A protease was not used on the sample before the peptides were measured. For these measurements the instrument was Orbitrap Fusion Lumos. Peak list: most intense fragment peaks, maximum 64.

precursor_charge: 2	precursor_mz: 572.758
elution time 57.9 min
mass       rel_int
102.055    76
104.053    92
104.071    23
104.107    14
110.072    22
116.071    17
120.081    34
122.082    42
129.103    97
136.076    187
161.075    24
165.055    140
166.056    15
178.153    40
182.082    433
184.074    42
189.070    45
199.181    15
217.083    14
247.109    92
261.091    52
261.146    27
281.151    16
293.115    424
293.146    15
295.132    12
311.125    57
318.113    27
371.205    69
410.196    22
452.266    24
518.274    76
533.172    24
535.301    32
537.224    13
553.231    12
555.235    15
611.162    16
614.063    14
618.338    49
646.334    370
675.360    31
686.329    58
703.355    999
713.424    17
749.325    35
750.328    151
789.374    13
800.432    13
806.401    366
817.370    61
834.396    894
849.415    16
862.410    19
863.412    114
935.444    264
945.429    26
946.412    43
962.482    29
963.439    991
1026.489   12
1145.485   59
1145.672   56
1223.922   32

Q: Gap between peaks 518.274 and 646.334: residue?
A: The distance between the peaks is 128.060, which fits the residue mass of glutamine (Q), 128.059.

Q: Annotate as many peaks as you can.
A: imm E 102.06 | imm M 104.05 | imm F 120.08 | imm Y 136.08 | int GM-CO 161.08 | y(1) 182.08 | int GM 189.07 | int ME 261.09 | y(2)-H2O 293.12 | y(2) 311.13 | int GME 318.11 | b(3) 371.21 | b(4) 518.27 | a(5) 618.34 | b(5) 646.33 | a(6) 675.36 | b(6)-NH3 686.33 | b(6) 703.36 | a(7) 806.40 | b(7)-NH3 817.37 | b(7) 834.40 | a(8) 935.44 | b(8)-H2O 945.43 | b(8)-NH3 946.41 | b(8) 963.44

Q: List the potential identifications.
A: RVDFQGMEY
Reliability: confident